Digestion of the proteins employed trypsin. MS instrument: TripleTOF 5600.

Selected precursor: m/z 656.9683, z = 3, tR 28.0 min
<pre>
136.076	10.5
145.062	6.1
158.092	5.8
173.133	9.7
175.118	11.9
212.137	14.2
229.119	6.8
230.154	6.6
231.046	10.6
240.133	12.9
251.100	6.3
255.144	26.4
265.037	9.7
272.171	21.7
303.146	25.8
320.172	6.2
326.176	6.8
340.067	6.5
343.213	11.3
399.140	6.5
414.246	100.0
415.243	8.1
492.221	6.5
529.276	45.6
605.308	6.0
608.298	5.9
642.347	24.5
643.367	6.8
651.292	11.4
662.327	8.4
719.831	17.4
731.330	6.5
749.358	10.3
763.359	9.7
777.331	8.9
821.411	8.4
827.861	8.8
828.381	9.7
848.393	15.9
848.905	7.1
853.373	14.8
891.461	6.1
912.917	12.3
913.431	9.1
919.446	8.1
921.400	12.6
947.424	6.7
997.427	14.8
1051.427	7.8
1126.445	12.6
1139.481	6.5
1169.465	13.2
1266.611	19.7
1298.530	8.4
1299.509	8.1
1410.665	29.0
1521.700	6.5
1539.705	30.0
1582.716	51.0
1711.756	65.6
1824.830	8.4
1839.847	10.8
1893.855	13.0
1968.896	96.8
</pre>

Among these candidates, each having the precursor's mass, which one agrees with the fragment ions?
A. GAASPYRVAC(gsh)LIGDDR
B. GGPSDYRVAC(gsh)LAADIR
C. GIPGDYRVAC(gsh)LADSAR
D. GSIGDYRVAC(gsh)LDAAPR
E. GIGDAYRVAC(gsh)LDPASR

D fits best. A count of matched b and y ions gives 1 for A, 1 for B, 2 for C, 14 for D and 1 for E.

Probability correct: 85%
Fragment assignments: 175.118 -> y1; 272.171 -> y2; 343.213 -> y3; 414.246 -> y4; 529.276 -> y5; 642.347 -> y6; 1539.705 -> y11; 827.861 -> y12^2; 1711.756 -> y13; 1824.830 -> y14; 912.917 -> y14^2; 145.062 -> b2; 749.358 -> b7; 919.446 -> b9; 158.092 -> y1-NH3; 255.144 -> y2-NH3; 326.176 -> y3-NH3; 1521.700 -> y11-H2O; 1893.855 -> y15-H2O; 947.424 -> y15-H2O^2; 240.133 -> b3-H2O; 230.154 -> a3; 651.292 -> parent-NH3^3; 1968.896 -> parent; 229.119 -> internal LD; 320.172 -> internal YR; 492.221 -> internal GDYR; 136.076 -> immonium Y